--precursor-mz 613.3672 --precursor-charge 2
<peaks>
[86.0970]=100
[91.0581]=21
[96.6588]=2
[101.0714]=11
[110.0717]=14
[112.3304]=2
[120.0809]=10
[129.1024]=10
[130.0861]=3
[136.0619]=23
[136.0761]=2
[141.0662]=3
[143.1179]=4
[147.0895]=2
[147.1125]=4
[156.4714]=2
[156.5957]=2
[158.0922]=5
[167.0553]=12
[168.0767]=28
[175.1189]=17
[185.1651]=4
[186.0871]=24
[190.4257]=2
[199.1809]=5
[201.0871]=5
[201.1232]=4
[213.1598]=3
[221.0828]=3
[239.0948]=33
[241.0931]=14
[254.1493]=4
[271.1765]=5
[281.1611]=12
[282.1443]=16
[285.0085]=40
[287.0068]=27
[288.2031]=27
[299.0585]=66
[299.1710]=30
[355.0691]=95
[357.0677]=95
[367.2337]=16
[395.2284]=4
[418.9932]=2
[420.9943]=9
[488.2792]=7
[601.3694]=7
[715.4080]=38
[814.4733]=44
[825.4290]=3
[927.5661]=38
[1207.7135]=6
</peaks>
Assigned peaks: 175.1189 y1; 288.2031 y2; 488.2792 y4; 601.3694 y5; 715.4080 y6; 814.4733 y7; 927.5661 y8; 186.0871 b2; 299.1710 b3; 168.0767 b2-H2O; 281.1611 b3-H2O; 282.1443 b3-NH3; 395.2284 b4-NH3; 101.0714 a1; 158.0922 a2; 271.1765 a3; 185.1651 int. IV-CO; 201.0871 int. AE; 213.1598 int. IV; 86.0970 imm(L/I)
Ranking:
* QGIIVNLAELR, confident
Intensity explained: 44%
Bonds covered: 8 of 10
Neutral mass: 1224.720 Da

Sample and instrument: Sample conditions: organism: Bacillus sp. The sample was digested using trypsin.